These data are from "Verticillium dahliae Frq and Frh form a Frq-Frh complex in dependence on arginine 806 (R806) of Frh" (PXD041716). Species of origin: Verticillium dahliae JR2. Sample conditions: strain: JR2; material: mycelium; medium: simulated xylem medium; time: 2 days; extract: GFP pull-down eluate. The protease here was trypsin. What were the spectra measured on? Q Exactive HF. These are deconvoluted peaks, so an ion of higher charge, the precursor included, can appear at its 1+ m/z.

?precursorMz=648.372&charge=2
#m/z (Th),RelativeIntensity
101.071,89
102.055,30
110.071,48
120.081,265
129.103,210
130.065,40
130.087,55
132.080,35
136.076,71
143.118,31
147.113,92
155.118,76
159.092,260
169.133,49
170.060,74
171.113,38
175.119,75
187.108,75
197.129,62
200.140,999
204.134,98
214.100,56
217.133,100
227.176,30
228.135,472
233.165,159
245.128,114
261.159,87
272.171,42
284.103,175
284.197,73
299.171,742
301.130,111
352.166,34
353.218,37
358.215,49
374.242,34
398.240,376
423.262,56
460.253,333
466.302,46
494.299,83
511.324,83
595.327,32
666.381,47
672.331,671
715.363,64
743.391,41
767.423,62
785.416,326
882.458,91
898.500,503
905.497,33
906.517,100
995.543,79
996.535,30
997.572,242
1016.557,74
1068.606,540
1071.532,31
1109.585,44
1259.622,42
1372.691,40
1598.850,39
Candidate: [+57.0215]-GIAVLLPDTSPR (prob. 0.70); or none of these (prob. 0.30)
Peak annotations:
a2 200.14
b3 299.17
y6 672.33
y10 1068.61
y8 898.50
b2 228.14
b4 398.24
y4 460.25
y7 785.42
y9 997.57
b5 511.32
y1 175.12
internal IAV 284.20
y2 272.17
internal AV 171.11
internal AV-CO 143.12
internal LL 227.18